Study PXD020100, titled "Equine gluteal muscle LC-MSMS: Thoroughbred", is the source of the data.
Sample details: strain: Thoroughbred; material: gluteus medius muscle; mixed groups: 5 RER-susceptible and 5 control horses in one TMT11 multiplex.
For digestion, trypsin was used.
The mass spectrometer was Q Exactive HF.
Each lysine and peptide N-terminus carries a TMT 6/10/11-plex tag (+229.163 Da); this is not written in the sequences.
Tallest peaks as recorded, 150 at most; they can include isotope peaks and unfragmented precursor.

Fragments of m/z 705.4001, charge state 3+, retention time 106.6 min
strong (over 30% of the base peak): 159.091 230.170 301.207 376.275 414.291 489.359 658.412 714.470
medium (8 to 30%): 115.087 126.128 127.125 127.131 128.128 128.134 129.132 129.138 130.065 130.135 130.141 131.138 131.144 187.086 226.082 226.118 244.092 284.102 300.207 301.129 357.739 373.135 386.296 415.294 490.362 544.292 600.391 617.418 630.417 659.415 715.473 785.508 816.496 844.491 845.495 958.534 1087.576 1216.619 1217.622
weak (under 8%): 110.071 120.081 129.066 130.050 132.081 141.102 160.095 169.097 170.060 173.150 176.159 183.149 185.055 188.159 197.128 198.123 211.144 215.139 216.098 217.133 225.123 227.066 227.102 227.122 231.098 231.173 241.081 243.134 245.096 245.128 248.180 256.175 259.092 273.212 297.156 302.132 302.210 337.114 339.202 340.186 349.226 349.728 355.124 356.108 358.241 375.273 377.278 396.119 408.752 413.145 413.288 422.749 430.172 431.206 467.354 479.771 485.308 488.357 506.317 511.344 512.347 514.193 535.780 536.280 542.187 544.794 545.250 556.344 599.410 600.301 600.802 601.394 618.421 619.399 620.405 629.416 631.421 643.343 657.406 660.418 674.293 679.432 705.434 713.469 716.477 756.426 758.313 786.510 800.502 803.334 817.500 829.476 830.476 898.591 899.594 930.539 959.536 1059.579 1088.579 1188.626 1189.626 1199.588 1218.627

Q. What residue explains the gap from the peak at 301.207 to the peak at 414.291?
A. Here the gap is 113.084, a match for leucine or isoleucine (L/I) with its residue mass of 113.084.

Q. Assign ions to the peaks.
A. 376.275 (y1 +K); 489.359 (y2 +I); 617.418 (y3 +Q); 714.470 (y4 +P); 357.739 (y4++); 785.508 (y5 +A); 898.591 (y6 +I); 301.207 (b1 +A); 414.291 (b2 +L); 511.344 (b3 +P); 658.412 (b4 +F); 844.491 (b5 +W); 958.534 (b6 +N); 1087.576 (b7 +E); 1216.619 (b8 +E); 599.410 (y3-H2O); 600.391 (y3-NH3); 349.226 (y4-NH3++); 1199.588 (b8-NH3); 273.212 (a1); 386.296 (a2); 630.417 (a4); 816.496 (a5); 930.539 (a6); 1059.579 (a7); 1188.626 (a8); 141.102 (int. AP-CO); 169.097 (int. AP); 183.149 (int. LP-CO); 198.123 (int. PQ-CO); 211.144 (int. LP); 215.139 (int. EI-CO); 216.098 (int. NE-CO); 217.133 (int. PF-CO); 225.123 (int. EI-H2O); 226.082 (int. NE-H2O); 226.118 (int. PQ); 231.098 (int. EE-CO); 241.081 (int. EE-H2O); 243.134 (int. EI); 244.092 (int. NE); 245.128 (int. PF); 259.092 (int. EE); 297.156 (int. APQ); 301.129 (int. WN); 339.202 (int. PQI); 355.124 (int. NEE-H2O); 373.135 (int. NEE); 430.172 (int. WNE); 431.206 (int. PFW); 544.292 (int. LPFW); 545.250 (int. PFWN); 674.293 (int. PFWNE); 803.334 (int. PFWNEE); 120.081 (Imm-F); 159.091 (Imm-W); 230.170 (tag ion); 126.128 (tag reporter); 127.125 (tag reporter); 127.131 (tag reporter); 128.128 (tag reporter); 128.134 (tag reporter); 129.132 (tag reporter); 129.138 (tag reporter); 130.135 (tag reporter); 130.141 (tag reporter); 131.138 (tag reporter); 131.144 (tag reporter); 160.095 (Imm-W 13C); 227.122 (int. PQ 13C); 231.173 (tag ion 13C); 245.096 (int. NE 13C); 302.132 (int. WN 13C); 302.210 (b1 13C); 349.728 (y4-NH3++ 13C); 358.241 (y4++ 13C); 377.278 (y1 13C); 415.294 (b2 13C); 490.362 (y2 13C); 512.347 (b3 13C); 601.394 (y3-NH3 13C); 618.421 (y3 13C); 631.421 (a4 13C); 659.415 (b4 13C); 660.418 (b4 13C2); 715.473 (y4 13C); 716.477 (y4 13C2); 786.510 (y5 13C); 817.500 (a5 13C); 845.495 (b5 13C); 899.594 (y6 13C); 959.536 (b6 13C); 1088.579 (b7 13C); 1189.626 (a8 13C); 1217.622 (b8 13C); 1218.627 (b8 13C2)

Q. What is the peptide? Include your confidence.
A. ALPFWNEEIAPQIK
Certainty: 0.99

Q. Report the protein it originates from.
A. Phosphoglycerate mutase (PGAM2, A0A9L0TKB5), residues 163 to 176.

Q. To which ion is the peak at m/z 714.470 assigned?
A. That peak, m/z 714.470, is y4: the last 4 residues (PQIK), charge 1+.

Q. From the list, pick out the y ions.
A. y1, y2, y3, y4, y5 and y6.